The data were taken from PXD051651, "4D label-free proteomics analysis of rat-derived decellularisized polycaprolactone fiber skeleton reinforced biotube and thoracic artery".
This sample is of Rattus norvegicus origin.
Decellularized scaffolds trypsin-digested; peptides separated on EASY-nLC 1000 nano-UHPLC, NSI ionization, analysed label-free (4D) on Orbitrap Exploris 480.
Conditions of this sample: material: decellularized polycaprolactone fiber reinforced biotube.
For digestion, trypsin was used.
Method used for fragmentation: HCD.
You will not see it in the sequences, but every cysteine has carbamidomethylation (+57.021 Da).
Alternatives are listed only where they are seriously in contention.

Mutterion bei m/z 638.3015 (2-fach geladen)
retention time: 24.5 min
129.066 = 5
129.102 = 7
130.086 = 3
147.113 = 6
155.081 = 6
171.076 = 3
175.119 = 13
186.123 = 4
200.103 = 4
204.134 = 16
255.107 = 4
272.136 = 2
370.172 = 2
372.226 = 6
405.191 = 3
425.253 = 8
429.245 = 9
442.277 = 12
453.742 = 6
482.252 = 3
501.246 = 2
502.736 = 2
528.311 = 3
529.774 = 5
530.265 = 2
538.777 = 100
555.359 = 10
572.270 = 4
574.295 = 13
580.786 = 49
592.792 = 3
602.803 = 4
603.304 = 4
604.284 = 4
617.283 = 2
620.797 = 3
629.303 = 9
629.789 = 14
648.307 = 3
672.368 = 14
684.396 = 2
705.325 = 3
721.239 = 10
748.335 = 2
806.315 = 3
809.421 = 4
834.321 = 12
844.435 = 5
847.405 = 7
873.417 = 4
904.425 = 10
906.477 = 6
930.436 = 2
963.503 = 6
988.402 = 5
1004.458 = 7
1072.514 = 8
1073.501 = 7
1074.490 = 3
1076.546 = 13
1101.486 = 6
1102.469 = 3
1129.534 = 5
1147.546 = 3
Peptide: DRCCELPGLR, probability 99%
Mods: only the fixed ones | Theoretical neutral mass: 1274.5860 Da | Mass error: +1.9 ppm
Labelled peaks:
580.79 y9(2+)
629.79 prec-17(2+)
175.12 y1
834.32 b6
442.28 y4
555.36 y5
721.24 b5
425.25 y4-17
1004.46 y8
1101.49 b9
988.40 b8
844.44 y7
255.11 b2-17
572.27 y9-17(2+)
684.40 y6
272.14 b2
502.74 y8(2+)